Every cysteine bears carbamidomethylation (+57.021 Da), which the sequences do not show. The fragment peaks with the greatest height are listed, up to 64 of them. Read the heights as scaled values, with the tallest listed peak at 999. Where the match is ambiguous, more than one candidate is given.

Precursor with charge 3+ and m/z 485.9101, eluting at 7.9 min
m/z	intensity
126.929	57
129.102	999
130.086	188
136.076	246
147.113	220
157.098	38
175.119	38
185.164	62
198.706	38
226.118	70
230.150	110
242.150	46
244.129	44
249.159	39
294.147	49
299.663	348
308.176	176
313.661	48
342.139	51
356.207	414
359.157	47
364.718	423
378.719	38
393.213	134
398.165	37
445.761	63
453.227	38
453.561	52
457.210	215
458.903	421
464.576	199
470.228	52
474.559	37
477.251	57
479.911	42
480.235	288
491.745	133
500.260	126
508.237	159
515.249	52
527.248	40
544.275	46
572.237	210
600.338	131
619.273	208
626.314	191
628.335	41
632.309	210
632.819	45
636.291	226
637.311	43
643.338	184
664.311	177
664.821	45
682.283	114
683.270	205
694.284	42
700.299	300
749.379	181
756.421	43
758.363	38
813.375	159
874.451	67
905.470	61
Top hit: KDDKGVIQDYM[Oxidation]K
Match confidence: secure
Modifications: oxidation on M11 | Theoretical neutral mass: 1454.7075 Da | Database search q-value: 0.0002
Identified fragments:
129.102 y_1-H2O
700.299 y_5
480.235 p-NH3^3
136.076 imm(Y)
147.113 y_1
457.210 y_3
632.309 y_11-CH4SO^2
572.237 y_4
683.270 y_5-NH3
464.576 p-CH4SO^3
626.314 b_6-NH3
130.086 y_1-NH3
643.338 b_6
749.379 y_6-CH4SO
664.311 y_11^2
508.237 y_4-CH4SO
813.375 y_6
393.213 y_3-CH4SO
491.745 b_9-NH3^2
500.260 b_9^2
682.283 y_5-H2O
230.150 y_2-CH4SO
226.118 b_2-H2O
905.470 y_8-CH4SO
470.228 b_4-NH3
342.139 y_5-NH3^2
294.147 y_2
313.661 b_6-NH3^2
359.157 b_3
544.275 b_5
244.129 b_2
756.421 b_7
479.911 p-H2O^3
527.248 b_5-NH3
378.719 b_7^2

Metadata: Digestion protease: trypsin. Fragmented by HCD.